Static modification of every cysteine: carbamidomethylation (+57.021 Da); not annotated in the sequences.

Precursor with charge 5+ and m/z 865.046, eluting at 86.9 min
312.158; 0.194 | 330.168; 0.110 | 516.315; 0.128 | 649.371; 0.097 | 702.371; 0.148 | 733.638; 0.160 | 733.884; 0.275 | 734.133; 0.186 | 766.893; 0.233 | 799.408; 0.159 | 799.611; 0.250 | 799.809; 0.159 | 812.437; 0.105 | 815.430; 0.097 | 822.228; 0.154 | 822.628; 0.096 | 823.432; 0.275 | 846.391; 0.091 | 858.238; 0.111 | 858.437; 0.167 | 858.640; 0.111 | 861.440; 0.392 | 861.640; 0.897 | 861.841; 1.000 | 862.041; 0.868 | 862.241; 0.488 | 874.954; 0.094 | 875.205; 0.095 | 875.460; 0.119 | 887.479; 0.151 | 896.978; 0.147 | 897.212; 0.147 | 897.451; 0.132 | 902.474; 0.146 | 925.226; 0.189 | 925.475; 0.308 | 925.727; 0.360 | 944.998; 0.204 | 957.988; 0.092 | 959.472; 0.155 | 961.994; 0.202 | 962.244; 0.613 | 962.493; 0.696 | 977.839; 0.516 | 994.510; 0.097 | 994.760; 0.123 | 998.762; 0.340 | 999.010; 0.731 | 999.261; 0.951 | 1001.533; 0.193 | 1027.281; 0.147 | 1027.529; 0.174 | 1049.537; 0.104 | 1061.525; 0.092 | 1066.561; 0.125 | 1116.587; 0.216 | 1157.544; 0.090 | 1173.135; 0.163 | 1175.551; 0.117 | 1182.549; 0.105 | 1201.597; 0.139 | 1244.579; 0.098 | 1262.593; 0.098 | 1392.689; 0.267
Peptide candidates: {"ESIFFNSHNVSKPESSSVLTELDKIEGVFERPSDEVIR": "highly likely"}
Mods: none
Backbone bonds with an ion: 15 of 37
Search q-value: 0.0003
From protein: Inositol-tetrakisphosphate 1-kinase (ITPK1, Q13572)
Location: 226-263
Taxon: Homo sapiens
Stretches of unproven order: E1-I3, F4-V10, P13-E14, S15-V18, T20-E21, G27-R31, P32-D34, E35-R38
Labelled peaks: {"y(4)": 516.315, "y(7)": 815.430, "y(12)^2": 702.371, "y(13)^2": 766.893, "y(14)^2": 823.432, "y(15)^2": 887.479, "y(16)^2": 944.998, "y(17)^2": 1001.533, "y(19)^2": 1116.587, "y(20)^2": 1173.135, "y(24)^3": 902.474, "y(26)^3": 977.839, "y(28)^3": 1049.537, "b(3)": 330.168, "b(10)": 1175.551, "b(11)": 1262.593, "b(3)-18": 312.158, "b(10)-18": 1157.544, "b(11)-18": 1244.579, "prec-18^5": 861.440, "prec-17^5": 861.640, "prec-17^5 M+1": 861.841, "prec-17^5 M+2": 862.041, "prec-17^5 M+3": 862.241}

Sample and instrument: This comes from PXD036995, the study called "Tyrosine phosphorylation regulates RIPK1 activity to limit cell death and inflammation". Species: Homo sapiens. Recorded for this sample: strain: HEK293T; material: cells; genotype: overexpression of Flag-tagged human RIPK1; treatment: anti-Flag pull-down of Flag-RIPK1; extract: anti-Flag immunoprecipitate, in-gel tryptic digest. Protease for the digest: trypsin. Mass spectrometer: Orbitrap Fusion. Fragmentation method: HCD.